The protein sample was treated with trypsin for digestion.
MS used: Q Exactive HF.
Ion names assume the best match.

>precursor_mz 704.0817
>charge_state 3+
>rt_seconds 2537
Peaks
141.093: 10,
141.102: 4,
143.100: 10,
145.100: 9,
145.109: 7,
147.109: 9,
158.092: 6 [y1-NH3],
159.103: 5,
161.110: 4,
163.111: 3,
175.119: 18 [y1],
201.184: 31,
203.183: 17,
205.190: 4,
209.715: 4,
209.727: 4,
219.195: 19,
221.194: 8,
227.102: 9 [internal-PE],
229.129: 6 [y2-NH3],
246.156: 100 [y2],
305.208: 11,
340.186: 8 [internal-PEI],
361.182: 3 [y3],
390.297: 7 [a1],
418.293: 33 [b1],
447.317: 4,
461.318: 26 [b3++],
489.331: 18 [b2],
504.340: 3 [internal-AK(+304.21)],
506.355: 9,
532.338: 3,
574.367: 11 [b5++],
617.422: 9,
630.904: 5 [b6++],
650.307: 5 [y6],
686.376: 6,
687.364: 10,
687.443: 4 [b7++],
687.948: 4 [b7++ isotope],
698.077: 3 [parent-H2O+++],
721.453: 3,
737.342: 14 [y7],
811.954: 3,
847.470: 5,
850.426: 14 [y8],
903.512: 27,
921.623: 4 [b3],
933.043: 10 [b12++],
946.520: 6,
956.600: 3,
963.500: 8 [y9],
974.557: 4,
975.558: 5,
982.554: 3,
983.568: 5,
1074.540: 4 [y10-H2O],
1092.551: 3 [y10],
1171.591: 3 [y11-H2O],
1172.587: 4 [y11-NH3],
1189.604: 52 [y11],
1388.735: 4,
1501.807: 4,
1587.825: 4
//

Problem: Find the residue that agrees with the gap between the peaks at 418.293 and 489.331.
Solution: Gap: 71.038 | Match: alanine (A) | Residue mass: 71.037

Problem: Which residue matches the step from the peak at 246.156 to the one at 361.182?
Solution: The peaks are 115.026 apart, matching aspartate (D) with residue mass 115.027.

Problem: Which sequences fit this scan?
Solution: (+304.21)-LAK(+304.21)PEILSSTTDAR
Certainty: high, 99%
Alternative assignments: none close

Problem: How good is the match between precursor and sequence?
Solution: Using the theoretical m/z of 704.0824, one obtains an error of -1.1 ppm.

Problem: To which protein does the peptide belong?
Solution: N-acyl-aliphatic-L-amino acid amidohydrolase (CFC21_101702, A0A9R1M460), residues 372 to 385 (not unique: other genes encoding it, 2).

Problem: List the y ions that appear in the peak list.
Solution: y1, y2, y3, y6, y7, y8, y9, y10 and y11.

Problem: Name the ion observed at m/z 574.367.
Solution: The identity of the m/z 574.367 peak is b5++: the first 5 residues (LAKPE), charge 2+.